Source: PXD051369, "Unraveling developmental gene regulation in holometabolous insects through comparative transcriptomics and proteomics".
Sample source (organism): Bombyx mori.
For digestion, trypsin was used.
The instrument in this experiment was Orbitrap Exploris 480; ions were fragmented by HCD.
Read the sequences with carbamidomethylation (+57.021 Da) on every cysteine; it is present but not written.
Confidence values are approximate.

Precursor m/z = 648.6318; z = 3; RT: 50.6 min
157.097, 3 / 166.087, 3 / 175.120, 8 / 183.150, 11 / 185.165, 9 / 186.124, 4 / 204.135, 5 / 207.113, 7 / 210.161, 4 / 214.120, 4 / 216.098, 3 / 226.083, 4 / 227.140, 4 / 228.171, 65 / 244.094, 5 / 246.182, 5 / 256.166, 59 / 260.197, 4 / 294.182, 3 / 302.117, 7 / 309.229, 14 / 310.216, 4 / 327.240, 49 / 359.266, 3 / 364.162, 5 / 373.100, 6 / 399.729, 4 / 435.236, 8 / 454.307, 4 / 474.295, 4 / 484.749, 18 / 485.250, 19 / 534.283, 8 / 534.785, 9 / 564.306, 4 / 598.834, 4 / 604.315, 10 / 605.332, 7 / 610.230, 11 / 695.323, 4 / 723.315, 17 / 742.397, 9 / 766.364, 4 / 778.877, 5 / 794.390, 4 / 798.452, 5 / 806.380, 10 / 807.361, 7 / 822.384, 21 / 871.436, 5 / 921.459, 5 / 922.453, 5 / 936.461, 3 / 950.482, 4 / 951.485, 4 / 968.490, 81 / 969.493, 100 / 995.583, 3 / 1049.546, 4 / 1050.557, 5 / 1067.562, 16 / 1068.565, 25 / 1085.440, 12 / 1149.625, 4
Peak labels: y2+ at 260.197, y9++ at 564.306, y13++ at 778.877
Putative peptide: SGNENEADHNKLEDMIK 0.60
Looks chimeric with: VKVPEHMDLVK, 2+, precursor 647.86. Ions: b2+ at 228.171, y2+ at 246.182, b3+ at 327.240, y3+ at 359.266, y4+ at 474.295, y5+ at 605.332, y6+ at 742.397, y7+ at 871.436, b8+ at 936.461, y8+ at 968.490, b9+ at 1049.546, y9+ at 1067.562